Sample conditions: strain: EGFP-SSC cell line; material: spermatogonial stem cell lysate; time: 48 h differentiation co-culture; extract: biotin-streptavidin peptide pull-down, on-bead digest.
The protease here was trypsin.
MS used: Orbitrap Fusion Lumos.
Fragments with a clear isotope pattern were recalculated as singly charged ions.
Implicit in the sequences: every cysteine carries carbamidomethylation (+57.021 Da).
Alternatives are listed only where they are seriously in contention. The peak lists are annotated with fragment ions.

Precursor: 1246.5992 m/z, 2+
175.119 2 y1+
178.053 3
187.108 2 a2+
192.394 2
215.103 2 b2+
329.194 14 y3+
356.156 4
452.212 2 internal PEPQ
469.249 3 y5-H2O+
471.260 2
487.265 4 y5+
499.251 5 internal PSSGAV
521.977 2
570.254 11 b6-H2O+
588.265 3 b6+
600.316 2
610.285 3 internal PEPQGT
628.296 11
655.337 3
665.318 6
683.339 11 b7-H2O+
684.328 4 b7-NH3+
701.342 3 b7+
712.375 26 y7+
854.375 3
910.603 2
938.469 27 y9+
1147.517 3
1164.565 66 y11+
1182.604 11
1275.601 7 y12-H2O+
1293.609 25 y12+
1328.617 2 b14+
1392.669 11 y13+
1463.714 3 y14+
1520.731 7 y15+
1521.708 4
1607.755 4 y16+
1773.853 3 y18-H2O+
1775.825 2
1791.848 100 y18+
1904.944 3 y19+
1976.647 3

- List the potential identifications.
  DVSQGTLPSSGAVEPEPEPQGTPGR
Confidence: 0.99
Other contenders: none

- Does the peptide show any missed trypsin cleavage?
  No.

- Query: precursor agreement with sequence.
  The calculated value is m/z 1246.5986, and the resulting error is +0.5 ppm.

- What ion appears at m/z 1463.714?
  For m/z 1463.714, the assignment is y14+: the last 14 residues (AVEPEPEPQGTPGR), charge 1+.

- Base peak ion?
  The signal at m/z 1791.848 is annotated y18+: the last 18 residues (PSSGAVEPEPEPQGTPGR), charge 1+.